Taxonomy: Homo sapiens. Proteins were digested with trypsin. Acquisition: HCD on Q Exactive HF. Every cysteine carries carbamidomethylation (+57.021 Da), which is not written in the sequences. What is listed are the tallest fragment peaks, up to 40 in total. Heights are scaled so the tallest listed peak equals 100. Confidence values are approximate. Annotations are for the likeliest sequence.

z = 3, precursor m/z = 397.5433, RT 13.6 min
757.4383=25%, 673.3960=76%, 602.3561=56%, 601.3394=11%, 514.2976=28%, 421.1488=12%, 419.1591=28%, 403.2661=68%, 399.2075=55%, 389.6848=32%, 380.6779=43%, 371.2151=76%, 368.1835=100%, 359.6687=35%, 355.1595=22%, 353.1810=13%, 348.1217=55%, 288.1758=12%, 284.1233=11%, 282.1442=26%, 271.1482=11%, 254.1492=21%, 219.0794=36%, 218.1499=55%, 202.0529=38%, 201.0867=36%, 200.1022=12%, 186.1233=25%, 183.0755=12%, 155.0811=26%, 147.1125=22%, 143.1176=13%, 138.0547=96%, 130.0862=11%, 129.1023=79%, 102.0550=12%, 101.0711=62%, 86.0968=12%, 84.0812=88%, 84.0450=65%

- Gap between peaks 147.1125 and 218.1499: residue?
  The observed gap, 71.0374, agrees with the residue mass of alanine (A), 71.0371.

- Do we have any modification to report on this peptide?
  Yes, namely oxidation on M2.

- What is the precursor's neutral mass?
  It is 1189.608 Da, since (m/z − 1.00728) × 3 gives that value.

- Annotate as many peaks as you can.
  y1 +K at 147.1125, y2 +A at 218.1499, y4 +GK at 403.2661, y6 +AQ at 602.3561, y7 +A at 673.3960, b2 +AM(ox) at 219.0794, b3 +E at 348.1217, b4 +A at 419.1591, y1-H2O at 129.1023, y1-NH3 at 130.0862, y5-NH3 at 514.2976, b2-CH4SO at 155.0811, b3-CH4SO at 284.1233, b4-CH4SO at 355.1595, imm(E-H2O) at 84.0450, imm(K-NH3) at 84.0812, imm(Q) at 101.0711, imm(E) at 102.0550

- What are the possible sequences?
  AM(ox)EAVAAQGKAK
Chance of being right: 0.99
Other candidates: none close

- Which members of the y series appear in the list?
  y1, y2, y4, y6 and y7.

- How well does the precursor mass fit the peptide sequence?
  Using the theoretical m/z of 397.5448, one obtains an error of -3.7 ppm.